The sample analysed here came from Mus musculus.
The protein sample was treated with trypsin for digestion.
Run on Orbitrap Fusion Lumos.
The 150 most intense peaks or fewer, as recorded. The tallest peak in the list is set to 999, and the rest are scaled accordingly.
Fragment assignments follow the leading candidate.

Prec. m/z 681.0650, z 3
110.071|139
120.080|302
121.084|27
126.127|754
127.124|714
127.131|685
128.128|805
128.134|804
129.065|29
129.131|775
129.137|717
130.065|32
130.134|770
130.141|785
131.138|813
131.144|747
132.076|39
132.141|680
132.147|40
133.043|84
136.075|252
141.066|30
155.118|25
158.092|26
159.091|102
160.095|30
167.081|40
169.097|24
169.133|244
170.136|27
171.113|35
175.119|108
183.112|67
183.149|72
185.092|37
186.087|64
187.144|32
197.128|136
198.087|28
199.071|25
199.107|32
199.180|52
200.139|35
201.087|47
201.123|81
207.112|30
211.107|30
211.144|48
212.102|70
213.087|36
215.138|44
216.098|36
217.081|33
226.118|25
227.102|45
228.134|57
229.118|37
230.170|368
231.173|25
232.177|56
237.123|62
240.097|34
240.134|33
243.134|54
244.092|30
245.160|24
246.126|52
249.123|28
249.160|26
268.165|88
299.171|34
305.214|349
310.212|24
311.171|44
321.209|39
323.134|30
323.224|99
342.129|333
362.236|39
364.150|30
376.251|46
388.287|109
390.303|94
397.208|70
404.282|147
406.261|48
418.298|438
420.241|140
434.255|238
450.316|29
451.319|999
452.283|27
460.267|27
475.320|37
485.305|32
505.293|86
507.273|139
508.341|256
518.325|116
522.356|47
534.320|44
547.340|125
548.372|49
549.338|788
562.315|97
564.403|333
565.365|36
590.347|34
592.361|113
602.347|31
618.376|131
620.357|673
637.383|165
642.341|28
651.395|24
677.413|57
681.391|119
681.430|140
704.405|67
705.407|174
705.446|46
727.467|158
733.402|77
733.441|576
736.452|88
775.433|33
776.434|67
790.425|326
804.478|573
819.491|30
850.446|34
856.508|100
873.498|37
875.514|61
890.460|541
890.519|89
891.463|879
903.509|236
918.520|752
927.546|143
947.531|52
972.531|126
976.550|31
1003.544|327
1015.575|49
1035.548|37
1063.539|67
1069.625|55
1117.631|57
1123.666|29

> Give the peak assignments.
| m/z | ion |
|---|---|
| 451.319 | y1 |
| 131.138 | reporter ion |
| 128.128 | reporter ion |
| 128.134 | reporter ion |
| 130.141 | reporter ion |
| 129.131 | reporter ion |
| 130.134 | reporter ion |
| 126.127 | reporter ion |
| 918.520 | b6 |
| 131.144 | reporter ion |
| 129.137 | reporter ion |
| 127.124 | reporter ion |
| 127.131 | reporter ion |
| 132.141 | reporter ion |
| 620.357 | b3 |
| 733.441 | b4 |
| 804.478 | b5 |
| 305.214 | cleaved tag |
| 564.403 | y2 |
| 136.075 | Imm-Y |
| 727.467 | y3 |
| 927.546 | y5 |
| 420.241 | b1 |
| 507.273 | b2 |
| 592.361 | a3 |
| 856.508 | y4 |
| 890.519 | a6 |
| 268.165 | internal PVA |
| 505.293 | y6-NH3 2+ |
| 397.208 | internal PVAE |
| 1015.575 | b7 |
| 705.446 | a4 |
| 311.171 | internal NPV |
| 132.147 | reporter ion |
| 299.171 | internal LAN |
| 602.347 | b3-H2O |
| 364.150 | internal AEY |
| 1123.666 | y7 |

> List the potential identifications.
(tmtpro)-DSLLANPVAEYLK(tmtpro) (very strong, 99%)

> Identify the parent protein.
Adenylyl cyclase-associated protein 1 (Cap1, P40124), residues 47 to 59.

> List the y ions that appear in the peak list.
y1, y2, y3, y4, y5 and y7.